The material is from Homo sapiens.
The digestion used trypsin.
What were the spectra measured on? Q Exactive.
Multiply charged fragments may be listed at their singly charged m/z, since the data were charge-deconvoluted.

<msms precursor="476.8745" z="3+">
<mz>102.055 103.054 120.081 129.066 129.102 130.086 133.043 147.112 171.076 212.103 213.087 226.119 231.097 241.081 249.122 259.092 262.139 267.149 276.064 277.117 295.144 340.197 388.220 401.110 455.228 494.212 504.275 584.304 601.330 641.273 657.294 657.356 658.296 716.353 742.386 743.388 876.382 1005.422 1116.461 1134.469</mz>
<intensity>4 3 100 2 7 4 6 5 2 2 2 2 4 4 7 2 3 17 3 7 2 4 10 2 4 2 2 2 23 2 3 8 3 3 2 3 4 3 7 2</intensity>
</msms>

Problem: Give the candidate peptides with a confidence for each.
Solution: FFEEC(cam)DPNKDK
Chance of being right: 0.99

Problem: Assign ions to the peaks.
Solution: 102.055 = imm E, 120.081 = imm F, 129.102 = y1-H2O, 130.086 = y1-NH3, 133.043 = imm C(cam), 147.112 = y1, 212.103 = int. PN, 213.087 = int. DP, 231.097 = int. EE-CO, 241.081 = int. EE-H2O, 249.122 = int. FE-CO, 259.092 = int. EE, 262.139 = y2, 267.149 = a2, 276.064 = int. C(cam)D, 277.117 = int. FE, 295.144 = b2, 340.197 = int. PNK, 494.212 = y8-H2O²⁺, 504.275 = y4, 584.304 = y5-NH3, 601.330 = y5, 641.273 = y10²⁺, 716.353 = y6, 876.382 = y7, 1005.422 = y8, 1116.461 = y9-H2O, 1134.469 = y9

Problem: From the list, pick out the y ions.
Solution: y1, y2, y4, y5, y6, y7, y8, y9 and y10.

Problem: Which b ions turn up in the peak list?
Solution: b2.

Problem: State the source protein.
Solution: SPARC-like protein 1 (SPARCL1, Q14515), residues 630 to 640.

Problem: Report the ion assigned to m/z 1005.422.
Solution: The annotation at m/z 1005.422 is y8, which stands for the last 8 residues (ECDPNKDK), charge 1+.